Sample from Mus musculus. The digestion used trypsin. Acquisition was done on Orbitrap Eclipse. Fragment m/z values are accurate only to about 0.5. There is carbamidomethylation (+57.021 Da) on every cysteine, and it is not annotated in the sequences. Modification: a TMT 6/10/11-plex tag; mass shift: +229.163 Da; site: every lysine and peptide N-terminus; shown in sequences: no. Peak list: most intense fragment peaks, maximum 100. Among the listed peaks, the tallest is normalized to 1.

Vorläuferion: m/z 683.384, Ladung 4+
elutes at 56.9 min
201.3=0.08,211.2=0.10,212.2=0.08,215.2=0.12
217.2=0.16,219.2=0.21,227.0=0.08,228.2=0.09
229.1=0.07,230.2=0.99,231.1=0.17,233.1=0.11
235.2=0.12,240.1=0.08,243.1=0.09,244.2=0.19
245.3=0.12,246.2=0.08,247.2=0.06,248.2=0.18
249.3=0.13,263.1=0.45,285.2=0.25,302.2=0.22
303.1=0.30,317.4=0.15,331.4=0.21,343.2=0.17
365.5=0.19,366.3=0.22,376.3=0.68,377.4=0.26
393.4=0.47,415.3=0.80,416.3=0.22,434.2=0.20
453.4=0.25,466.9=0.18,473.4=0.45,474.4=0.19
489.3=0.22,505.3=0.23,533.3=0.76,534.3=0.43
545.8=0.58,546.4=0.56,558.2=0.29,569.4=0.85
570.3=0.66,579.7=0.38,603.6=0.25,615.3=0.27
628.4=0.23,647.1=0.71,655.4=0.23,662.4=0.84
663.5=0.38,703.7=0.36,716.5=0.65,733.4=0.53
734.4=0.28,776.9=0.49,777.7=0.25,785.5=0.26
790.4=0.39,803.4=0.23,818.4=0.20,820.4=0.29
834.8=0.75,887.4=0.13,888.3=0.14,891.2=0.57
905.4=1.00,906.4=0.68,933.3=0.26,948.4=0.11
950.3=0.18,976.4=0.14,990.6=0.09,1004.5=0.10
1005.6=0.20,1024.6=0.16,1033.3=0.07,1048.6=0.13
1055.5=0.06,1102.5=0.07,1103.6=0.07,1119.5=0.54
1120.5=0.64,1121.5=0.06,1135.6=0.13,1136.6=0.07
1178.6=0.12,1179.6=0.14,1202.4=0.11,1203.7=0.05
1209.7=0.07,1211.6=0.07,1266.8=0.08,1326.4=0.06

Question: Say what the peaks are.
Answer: y1 +K = 376.3; y2 +I = 489.3; y4 +PF = 733.4; y6(2+) +DK = 603.6; y7(2+) +S = 647.1; y8(2+) +L = 703.7; y9(2+) +F = 776.9; y10(2+) +D = 834.8; y11(2+) +L = 891.2; b2 +AN = 415.3; b4 +PG = 569.4; b5 +F = 716.5; b6 +S = 803.4; b6-H2O = 785.5; b14-H2O(2+) = 990.6; b9 or b17(2+) = 1178.6; b2 M+1 = 416.3; y4 M+1 = 734.4

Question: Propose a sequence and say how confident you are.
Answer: {"ANPGFSM(ox)LDFLSDKPFIK": "99%"}